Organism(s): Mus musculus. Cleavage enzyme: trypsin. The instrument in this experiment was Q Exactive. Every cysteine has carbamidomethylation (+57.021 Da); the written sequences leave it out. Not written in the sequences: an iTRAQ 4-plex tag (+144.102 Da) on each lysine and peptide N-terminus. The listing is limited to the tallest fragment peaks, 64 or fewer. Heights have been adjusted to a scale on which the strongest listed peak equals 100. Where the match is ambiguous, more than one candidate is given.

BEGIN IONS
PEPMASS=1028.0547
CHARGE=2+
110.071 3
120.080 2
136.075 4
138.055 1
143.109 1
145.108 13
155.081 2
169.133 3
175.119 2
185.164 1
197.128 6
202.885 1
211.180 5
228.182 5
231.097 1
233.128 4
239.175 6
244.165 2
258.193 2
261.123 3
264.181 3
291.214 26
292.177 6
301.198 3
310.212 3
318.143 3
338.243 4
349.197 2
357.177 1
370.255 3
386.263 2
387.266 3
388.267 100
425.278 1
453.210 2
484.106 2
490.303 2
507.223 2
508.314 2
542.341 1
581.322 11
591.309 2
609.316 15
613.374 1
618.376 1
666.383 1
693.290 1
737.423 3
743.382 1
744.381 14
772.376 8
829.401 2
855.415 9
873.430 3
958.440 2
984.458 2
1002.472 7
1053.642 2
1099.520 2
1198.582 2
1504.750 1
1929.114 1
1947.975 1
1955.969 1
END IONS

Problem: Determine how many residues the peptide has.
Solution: It has 16 residues.

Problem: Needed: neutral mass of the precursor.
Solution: Multiplying (m/z − 1.00728) by 2 gives a neutral mass of 2054.095 Da.

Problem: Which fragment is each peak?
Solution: 291.214 y1 +K; 388.267 y2 +P; 1053.642 y9; 292.177 b1 +F; 349.197 b2 +G; 609.316 b4 +PY; 772.376 b5 +Y; 873.430 b6 +T; 1002.472 b7 +E; 1099.520 b8 +P; 1198.582 b9 +V; 370.255 y2-H2O; 591.309 b4-H2O; 855.415 b6-H2O; 984.458 b7-H2O; 264.181 a1; 581.322 a4; 744.381 a5; 155.081 internal GP; 169.133 internal PV-CO; 197.128 internal PV; 231.097 internal TE; 233.128 internal PY-CO; 261.123 internal PY; 310.212 internal PVI; 318.143 internal GPY; 357.177 internal AGLD; 120.080 Imm-F; 136.075 Imm-Y; 145.108 whole tag

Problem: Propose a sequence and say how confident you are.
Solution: {"FGPYYTEPVIAGLDPK": "99%"}